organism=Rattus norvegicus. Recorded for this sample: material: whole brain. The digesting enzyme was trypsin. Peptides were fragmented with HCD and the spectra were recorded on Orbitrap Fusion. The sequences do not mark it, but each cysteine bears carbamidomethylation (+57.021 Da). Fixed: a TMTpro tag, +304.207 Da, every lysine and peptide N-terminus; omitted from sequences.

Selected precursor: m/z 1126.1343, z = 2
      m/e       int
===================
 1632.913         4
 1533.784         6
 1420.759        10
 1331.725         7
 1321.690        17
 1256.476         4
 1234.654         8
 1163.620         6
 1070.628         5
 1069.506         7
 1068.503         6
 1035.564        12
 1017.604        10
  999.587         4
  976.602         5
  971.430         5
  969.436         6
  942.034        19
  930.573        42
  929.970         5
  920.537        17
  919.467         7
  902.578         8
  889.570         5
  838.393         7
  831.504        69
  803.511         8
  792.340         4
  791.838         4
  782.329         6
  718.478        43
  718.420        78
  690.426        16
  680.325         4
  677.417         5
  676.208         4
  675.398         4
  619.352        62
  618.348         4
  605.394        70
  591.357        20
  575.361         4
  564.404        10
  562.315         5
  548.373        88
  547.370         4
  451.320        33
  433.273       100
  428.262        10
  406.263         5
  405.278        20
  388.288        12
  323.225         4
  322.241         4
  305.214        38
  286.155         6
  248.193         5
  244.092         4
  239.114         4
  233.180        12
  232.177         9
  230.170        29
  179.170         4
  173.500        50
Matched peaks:
y1 +K: 451.320
y2 +P: 548.373
y3 +G: 605.394
y4 +L: 718.478
y6 +SD: 920.537
y7 +D: 1035.564
y8 +Q: 1163.620
y9 +A: 1234.654
y10 +S: 1321.690
y11 +V: 1420.759
y13 +VL: 1632.913
b1 +Q: 433.273
b2 +W: 619.352
b3 +V: 718.420
b4 +L: 831.504
b5 +V: 930.573
b6 +S: 1017.604
b9 +AQD: 1331.725
b11 +SD: 1533.784
b6-18: 999.587
b7-18: 1070.628
a1: 405.278
a2: 591.357
a3: 690.426
a4: 803.511
a5: 902.578
QD internal: 244.092
WV internal: 286.155
whole tag: 305.214
Candidate peptides:
- QWVLVSAQDSDLGPK [0.99]
Intensity explained: 74%; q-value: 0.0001; Protein: F-box and WD-40 domain protein 17 (Fbxw17, D3Z9G1); Location: 245-259; Organism: Rattus norvegicus; Neutral mass: 2250.254 Da; Residues whose order the peaks leave open: S10-D11